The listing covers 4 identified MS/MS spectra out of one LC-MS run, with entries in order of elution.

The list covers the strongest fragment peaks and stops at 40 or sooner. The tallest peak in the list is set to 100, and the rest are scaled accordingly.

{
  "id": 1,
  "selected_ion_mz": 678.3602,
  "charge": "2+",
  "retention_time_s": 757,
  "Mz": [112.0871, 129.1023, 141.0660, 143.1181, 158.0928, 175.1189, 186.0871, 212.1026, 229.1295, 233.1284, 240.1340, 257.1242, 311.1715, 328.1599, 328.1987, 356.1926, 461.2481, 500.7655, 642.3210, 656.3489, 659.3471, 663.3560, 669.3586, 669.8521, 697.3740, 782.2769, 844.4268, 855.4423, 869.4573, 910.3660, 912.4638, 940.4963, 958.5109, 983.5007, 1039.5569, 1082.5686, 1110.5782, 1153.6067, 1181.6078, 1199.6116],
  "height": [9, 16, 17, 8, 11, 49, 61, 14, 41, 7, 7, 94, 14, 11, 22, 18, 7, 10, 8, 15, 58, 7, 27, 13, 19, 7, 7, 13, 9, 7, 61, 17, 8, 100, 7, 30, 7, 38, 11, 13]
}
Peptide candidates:
* GGAAVAGGRPTGASAR (confidence 0.90)
Fragment annotation: 112.0871: imm R-NH3, 158.0928: a3, 175.1189: y1, 186.0871: b3, 229.1295: y2-NH3, 257.1242: b4, 328.1987: a5, 356.1926: b5, 461.2481: y5, 500.7655: y11++, 642.3210: y7-NH3, 659.3471: y7, 669.3586: precursor-H2O++, 669.8521: precursor-NH3++, 697.3740: b9, 855.4423: y9-NH3, 912.4638: y10-NH3, 983.5007: y11-NH3, 1082.5686: y12-NH3, 1153.6067: y13-NH3, 1181.6078: b15

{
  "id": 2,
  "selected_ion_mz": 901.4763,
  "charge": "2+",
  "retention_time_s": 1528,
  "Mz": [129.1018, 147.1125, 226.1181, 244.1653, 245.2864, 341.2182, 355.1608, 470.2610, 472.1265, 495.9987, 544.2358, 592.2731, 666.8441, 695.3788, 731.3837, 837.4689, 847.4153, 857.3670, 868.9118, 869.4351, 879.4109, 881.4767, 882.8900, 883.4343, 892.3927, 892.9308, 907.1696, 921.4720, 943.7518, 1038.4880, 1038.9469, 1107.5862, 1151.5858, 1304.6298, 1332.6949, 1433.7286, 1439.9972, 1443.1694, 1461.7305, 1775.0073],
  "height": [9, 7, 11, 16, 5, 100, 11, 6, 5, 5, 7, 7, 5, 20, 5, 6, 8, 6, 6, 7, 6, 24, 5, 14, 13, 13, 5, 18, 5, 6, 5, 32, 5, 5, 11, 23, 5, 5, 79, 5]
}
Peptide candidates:
* PNVAERTIPEPQEPPK (confidence 0.90)
Fragment annotation: 129.1018: y1-H2O, 147.1125: y1, 226.1181: internal PQ, 244.1653: y2, 341.2182: y3, 355.1608: internal EPQ, 470.2610: y4, 666.8441: b12++, 695.3788: y6, 731.3837: b13++, 881.4767: b8, 921.4720: y8, 1107.5862: b10, 1332.6949: b12, 1433.7286: a13, 1461.7305: b13

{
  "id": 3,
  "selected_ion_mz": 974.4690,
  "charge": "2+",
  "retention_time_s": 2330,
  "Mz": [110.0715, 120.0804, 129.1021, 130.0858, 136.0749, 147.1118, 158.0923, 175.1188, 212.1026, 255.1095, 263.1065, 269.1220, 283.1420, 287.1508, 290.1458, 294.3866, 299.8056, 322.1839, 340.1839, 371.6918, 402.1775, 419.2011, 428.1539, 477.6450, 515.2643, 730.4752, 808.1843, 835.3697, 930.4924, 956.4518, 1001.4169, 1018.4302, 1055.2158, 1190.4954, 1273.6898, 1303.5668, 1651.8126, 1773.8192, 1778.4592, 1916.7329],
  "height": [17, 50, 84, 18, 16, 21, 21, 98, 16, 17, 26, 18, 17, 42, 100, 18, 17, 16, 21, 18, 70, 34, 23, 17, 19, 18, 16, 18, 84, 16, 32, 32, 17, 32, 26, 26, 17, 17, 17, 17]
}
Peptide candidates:
* FRDLLLGDQGWQNDDR (confidence 0.90)
Fragment annotation: 120.0804: imm F, 158.0923: y1-NH3, 175.1188: y1, 287.1508: b2-NH3, 290.1458: y2, 402.1775: b3-NH3, 419.2011: b3, 515.2643: b4-NH3, 930.4924: b8, 1001.4169: y8-NH3, 1018.4302: y8, 1190.4954: y10, 1303.5668: y11, 1773.8192: b15

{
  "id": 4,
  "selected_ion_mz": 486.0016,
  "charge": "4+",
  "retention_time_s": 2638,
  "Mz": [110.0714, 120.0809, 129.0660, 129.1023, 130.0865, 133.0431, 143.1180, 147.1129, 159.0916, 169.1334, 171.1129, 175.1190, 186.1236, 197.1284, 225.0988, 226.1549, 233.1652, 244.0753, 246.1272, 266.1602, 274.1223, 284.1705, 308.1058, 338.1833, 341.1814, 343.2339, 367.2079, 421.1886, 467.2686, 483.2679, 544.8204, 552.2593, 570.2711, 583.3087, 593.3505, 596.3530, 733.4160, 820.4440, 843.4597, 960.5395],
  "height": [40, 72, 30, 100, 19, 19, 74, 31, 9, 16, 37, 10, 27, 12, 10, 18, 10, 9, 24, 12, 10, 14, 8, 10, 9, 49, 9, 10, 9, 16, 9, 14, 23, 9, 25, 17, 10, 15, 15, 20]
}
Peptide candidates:
* EC(cam)GKLFC(cam)ILSHLAQHK (confidence 0.90)
Fragment annotation: 110.0714: imm H, 120.0809: imm F, 129.1023: y1-H2O, 130.0865: y1-NH3, 133.0431: imm C(cam), 147.1129: y1, 266.1602: y2-H2O, 284.1705: y2, 338.1833: internal LSH, 367.2079: y6++, 421.1886: internal LFC(cam), 467.2686: y8++, 483.2679: y4, 570.2711: b5-H2O, 596.3530: y5, 733.4160: y6, 820.4440: y7

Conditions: Recorded for this sample: run type: standard. Which fragmentation method? HCD. The peptides are synthetic standards.